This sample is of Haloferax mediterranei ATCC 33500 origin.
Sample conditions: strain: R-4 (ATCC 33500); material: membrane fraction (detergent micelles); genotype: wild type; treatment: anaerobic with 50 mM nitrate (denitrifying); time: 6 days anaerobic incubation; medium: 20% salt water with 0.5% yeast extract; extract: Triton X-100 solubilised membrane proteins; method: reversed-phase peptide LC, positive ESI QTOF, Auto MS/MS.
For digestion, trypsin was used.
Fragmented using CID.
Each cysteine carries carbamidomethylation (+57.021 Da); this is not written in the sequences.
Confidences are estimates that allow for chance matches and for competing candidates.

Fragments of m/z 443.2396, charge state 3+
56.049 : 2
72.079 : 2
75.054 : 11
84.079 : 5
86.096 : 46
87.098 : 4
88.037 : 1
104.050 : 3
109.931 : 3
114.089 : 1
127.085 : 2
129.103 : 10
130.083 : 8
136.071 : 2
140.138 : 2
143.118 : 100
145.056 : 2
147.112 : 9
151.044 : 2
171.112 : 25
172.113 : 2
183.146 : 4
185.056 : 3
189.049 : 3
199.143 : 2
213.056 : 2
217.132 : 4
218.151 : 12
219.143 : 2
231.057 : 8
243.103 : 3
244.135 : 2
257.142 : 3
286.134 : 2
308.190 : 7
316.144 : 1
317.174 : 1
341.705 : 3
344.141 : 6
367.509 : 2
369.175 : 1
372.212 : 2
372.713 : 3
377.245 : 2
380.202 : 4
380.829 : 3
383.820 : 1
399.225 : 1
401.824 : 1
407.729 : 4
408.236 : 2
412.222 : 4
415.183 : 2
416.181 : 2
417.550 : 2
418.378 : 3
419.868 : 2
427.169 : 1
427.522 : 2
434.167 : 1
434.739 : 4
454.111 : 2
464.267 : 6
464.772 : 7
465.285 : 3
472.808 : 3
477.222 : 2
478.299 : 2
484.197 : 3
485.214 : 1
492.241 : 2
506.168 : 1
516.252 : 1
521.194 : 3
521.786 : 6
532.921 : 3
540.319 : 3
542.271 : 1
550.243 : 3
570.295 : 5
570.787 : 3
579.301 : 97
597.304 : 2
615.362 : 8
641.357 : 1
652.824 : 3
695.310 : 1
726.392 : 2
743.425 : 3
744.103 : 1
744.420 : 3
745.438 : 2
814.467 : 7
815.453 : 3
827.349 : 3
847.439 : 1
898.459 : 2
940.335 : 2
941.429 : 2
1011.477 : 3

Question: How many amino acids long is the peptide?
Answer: Residue count: 12.

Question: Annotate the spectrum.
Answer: 147.112 = y(1) +K; 218.151 = y(2) +A; 478.299 = y(4) +FL; 615.362 = y(5) +H; 308.190 = y(5)(2+); 743.425 = y(6) +Q; 372.212 = y(6)(2+); 814.467 = y(7) +A; 407.729 = y(7)(2+); 464.267 = y(8)(2+) +L; 521.786 = y(9)(2+) +D; 579.301 = y(10)(2+) +D; 171.112 = b(2) +GI; 129.103 = y(1)-H2O; 726.392 = y(6)-NH3; 399.225 = y(7)-NH3(2+); 570.295 = y(10)-H2O(2+); 570.787 = y(10)-NH3(2+); 143.118 = a(2); 344.141 = int(IDD); 415.183 = int(DDLA); 84.079 = immonium K-NH3; 86.096 = immonium L/I; 87.098 = immonium L/I iso1; 172.113 = b(2) iso1; 464.772 = y(8)(2+) iso1

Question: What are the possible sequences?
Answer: GIDDLAQHFLAK [99%]

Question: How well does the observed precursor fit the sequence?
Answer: The error is +2.8 ppm relative to the theoretical m/z of 443.2383.

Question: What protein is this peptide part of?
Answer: Thermosome, beta subunit (thsB, I3R1P8), residues 299 to 310; number of other genes with the same peptide: 1.

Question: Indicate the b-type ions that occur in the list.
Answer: b2.